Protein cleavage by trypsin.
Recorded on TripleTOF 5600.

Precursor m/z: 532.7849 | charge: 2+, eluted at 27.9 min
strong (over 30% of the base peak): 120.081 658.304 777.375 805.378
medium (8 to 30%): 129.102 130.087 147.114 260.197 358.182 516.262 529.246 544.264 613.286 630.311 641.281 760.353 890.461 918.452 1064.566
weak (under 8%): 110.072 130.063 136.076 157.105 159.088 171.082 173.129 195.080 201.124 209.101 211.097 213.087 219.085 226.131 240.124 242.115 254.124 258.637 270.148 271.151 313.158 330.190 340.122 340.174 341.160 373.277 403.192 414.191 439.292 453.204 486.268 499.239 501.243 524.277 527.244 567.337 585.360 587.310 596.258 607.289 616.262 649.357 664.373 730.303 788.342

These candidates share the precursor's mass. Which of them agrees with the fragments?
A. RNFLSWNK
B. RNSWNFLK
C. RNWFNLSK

B - RNSWNFLK.

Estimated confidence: confident
Peak annotations:
y1: 147.114
y2: 260.197
b2: 271.151
b3: 358.182
b4: 544.264
b5: 658.304
b6: 805.378
b6^2: 403.192
b7: 918.452
y1-H2O: 129.102
y1-NH3: 130.087
y7-H2O: 890.461
b2-NH3: 254.124
b3-H2O: 340.174
b3-NH3: 341.160
b4-NH3: 527.244
b5-NH3: 641.281
b6-NH3: 788.342
a3: 330.190
a5: 630.311
a6: 777.375
precursor-NH3^2: 524.277
precursor: 1064.566
imm F: 120.081